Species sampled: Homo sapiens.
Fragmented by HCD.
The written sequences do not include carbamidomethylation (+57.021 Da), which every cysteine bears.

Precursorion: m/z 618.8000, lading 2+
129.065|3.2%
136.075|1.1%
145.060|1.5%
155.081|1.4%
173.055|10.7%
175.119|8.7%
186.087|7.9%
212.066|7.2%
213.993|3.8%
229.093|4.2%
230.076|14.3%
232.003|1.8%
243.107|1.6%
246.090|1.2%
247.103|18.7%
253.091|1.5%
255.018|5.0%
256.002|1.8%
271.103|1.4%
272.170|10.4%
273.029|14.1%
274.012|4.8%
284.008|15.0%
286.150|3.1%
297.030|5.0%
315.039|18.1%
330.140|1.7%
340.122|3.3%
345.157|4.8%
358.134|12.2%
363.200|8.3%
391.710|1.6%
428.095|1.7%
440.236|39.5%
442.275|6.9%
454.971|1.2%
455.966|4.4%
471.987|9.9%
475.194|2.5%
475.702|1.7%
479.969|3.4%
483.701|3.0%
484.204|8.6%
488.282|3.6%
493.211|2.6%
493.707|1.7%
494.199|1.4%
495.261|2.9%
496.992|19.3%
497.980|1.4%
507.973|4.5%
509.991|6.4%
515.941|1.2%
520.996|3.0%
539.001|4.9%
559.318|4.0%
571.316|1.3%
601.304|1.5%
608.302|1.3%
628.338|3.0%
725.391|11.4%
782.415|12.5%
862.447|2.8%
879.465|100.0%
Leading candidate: DGGQPGPGEGLPR (99%)
Molecular formula: C51H81N17O19; Theoretical neutral mass: 1235.5895 Da; Error: -3.2 ppm; Matched intensity: 58%; Bond coverage: 10 of 12; Source protein: Transcription factor RelB (RELB, Q01201); Taxon: Homo sapiens; Precursor neutral mass: 1235.585 Da; Order not fixed by the main ion series: D1-G2, G10-L11
What each peak is:
879.465: y9
440.236: y9++
230.076: b3
782.415: y8
358.134: b4
725.391: y7
173.055: b2
272.170: y2
175.119: y1
363.200: y7++
186.087: internal GQ
212.066: b3-H2O
442.275: y4
340.122: b4-H2O
628.338: y6
495.261: y10-H2O++
862.447: y9-NH3
330.140: a4
243.107: internal GGQ
391.710: y8++
145.060: a2
155.081: internal PG
494.199: b6-H2O
571.316: y5